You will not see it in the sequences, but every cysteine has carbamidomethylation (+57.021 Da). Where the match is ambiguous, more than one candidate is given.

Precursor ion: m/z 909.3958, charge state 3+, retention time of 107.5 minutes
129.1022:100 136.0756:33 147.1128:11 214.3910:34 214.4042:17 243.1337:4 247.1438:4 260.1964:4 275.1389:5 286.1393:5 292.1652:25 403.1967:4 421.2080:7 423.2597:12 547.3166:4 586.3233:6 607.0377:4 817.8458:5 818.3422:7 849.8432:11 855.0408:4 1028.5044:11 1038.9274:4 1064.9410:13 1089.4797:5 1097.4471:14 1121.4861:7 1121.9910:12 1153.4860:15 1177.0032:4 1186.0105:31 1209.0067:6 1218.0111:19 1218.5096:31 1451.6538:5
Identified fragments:
- 129.10: y1-H2O
- 136.08: imm Y
- 1218.51: y19^2+ 13C
- 1186.01: y19-CH4SO^2+
- 292.17: b2
- 1218.01: y19^2+
- 1153.49: y18^2+
- 1121.99: y18-CH4SO^2+ 13C
- 423.26: y3
- 147.11: y1
- 1028.50: b8
- 849.84: y13^2+
- 1121.49: y18-CH4SO^2+
- 818.34: y13-CH4SO^2+ 13C
- 421.21: b3
- 1209.01: y19-H2O^2+
- 586.32: y4
- 275.14: b2-NH3
- 817.85: y13-CH4SO^2+
- 260.20: y2
- 855.04: y20^3+
- 403.20: b3-H2O
Peptide call: YKELVEEHPM(ox)CSGCWM(ox)AYYIK
ID confidence: probable, 90%
Modifications: oxidation on M10 and oxidation on M16 | Elemental formula: C121H176N28O36S4 | Mass error: -1.1 ppm | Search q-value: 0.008 | Measured neutral mass: 2725.166 Da | Stretches of unproven order: L4-H8, P9-A17

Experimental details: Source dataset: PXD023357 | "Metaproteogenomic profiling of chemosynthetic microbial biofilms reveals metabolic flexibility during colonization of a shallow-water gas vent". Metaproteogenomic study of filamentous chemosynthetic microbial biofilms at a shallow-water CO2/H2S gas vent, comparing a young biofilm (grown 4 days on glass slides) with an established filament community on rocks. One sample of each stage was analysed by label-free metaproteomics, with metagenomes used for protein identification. Recorded for this sample: organism: microbial mat metagenome (Epsilon- and Gammaproteobacteria); material: filamentous microbial biofilm; setting: shallow-water marine gas vent, about 3 m depth; extract: total protein, Laemmli buffer and urea, in-gel trypsin digest; method: label-free nanoLC-MS/MS, C18, Q Exactive HF, data-dependent acquisition. The protease here was trypsin.